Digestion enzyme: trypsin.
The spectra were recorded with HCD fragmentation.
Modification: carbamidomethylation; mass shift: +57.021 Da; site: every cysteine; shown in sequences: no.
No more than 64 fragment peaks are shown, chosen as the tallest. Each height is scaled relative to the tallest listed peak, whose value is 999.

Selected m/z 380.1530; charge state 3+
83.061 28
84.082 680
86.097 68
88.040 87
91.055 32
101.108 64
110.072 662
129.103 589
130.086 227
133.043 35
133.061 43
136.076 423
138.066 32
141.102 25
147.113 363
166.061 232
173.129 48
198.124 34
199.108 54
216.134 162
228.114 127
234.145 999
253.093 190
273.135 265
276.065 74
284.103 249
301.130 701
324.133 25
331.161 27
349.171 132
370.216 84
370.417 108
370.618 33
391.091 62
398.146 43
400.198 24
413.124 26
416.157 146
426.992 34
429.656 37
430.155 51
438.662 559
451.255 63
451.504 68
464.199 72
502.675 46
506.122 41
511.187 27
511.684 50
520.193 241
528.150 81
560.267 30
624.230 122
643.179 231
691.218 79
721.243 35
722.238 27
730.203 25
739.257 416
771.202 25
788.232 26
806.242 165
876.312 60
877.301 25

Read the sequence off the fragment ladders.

Precursor at m/z 380.1530 and 3+, hence neutral mass 1137.437 Da.

y-ion series, C-terminus onward, starting at 19.018 (water plus a proton):
y1 147.113: +128.095 = K
y2 234.145: +87.032 = S
y3 349.171: +115.026 = D
y4 464.199: +115.028 = D
y5 624.230: +160.031 = C(+57.02)
y6 739.257: +115.027 = D
y7 876.312: +137.055 = H
The last y ion falls 262.13 short of MH+, which corresponds to a gap that could be V + Y

Sequence with mass gaps: (262.13 Da)HDCDDSK.

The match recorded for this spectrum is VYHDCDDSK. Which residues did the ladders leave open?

The gap of 262.13 is VY, calculated 262.132.
The peptide's calculated mass is 1137.440 Da.

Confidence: 0.99
Fragment ions: Imm-K-NH3 84.082; Imm-D 88.040; Imm-K 101.108; Imm-H 110.072; y1-H2O 129.103; y1-NH3 130.086; Imm-C(cam) 133.043; Imm-Y 136.076; y1 147.113; y2-H2O 216.134; y2 234.145; internal HD 253.093; internal YH-CO 273.135; internal DC 276.065; internal YH 301.130; y3-H2O 331.161; y3 349.171; internal DCD 391.091; b3 400.198; internal HDC 413.124; internal YHD 416.157; y7-H2O 2+ 429.656; y7 2+ 438.662; y4 464.199; internal DCDD 506.122; y8-H2O 2+ 511.187; y8-NH3 2+ 511.684; y8 2+ 520.193; internal HDCD 528.150; y5 624.230; y6-H2O 721.243; y6 739.257; y7 876.312